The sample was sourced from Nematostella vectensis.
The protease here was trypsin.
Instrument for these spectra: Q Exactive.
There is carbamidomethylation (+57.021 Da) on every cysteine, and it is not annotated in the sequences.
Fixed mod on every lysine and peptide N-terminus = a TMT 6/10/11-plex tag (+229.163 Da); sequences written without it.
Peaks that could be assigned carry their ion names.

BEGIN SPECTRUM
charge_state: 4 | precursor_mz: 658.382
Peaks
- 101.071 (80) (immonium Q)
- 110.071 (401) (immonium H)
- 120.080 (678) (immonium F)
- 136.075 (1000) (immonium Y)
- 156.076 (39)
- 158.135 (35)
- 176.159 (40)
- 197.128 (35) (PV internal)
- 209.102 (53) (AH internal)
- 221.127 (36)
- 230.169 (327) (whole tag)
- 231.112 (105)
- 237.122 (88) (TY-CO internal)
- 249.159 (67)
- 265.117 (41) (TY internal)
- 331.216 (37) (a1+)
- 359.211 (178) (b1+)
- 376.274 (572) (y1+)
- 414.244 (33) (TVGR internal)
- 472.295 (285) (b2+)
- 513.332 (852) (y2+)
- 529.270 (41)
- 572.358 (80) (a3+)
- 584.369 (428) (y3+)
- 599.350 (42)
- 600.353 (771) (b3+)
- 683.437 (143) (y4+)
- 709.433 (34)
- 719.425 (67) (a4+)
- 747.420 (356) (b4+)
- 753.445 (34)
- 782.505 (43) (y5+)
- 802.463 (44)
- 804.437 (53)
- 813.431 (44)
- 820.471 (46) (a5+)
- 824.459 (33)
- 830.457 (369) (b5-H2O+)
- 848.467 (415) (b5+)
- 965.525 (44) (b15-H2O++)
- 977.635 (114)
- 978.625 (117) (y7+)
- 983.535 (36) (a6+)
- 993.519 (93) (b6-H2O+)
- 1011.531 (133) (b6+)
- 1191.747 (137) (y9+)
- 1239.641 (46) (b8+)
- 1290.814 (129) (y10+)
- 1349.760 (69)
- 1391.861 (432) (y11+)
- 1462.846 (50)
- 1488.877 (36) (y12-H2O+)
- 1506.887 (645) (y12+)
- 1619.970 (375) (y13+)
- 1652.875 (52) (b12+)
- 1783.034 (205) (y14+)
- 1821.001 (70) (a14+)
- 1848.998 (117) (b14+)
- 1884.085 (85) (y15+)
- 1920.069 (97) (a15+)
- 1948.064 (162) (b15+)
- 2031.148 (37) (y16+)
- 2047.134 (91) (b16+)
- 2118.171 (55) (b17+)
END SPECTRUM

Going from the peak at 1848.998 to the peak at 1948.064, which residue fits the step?
The gap amounts to 99.066; the matching residue is valine (V) at residue mass 99.068.

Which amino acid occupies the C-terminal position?
Lysine (K)

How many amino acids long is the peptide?
Length: 19 residues.

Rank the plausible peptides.
ELQFTYLDTVGRPVVVAHK, 99%

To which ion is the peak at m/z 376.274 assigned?
For m/z 376.274, the assignment is y1+: the last residue (K), charge 1+.

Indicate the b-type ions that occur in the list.
b1, b2, b3, b4, b5, b6, b8, b12, b14, b15, b16 and b17.

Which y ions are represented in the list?
y1, y2, y3, y4, y5, y7, y9, y10, y11, y12, y13, y14, y15 and y16.

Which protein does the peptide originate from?
Dolichyl-diphosphooligosaccharide--protein glycosyltransferase subunit 1 (NEMVEDRAFT_v1g241029, A7RVR9), residues 390 to 408.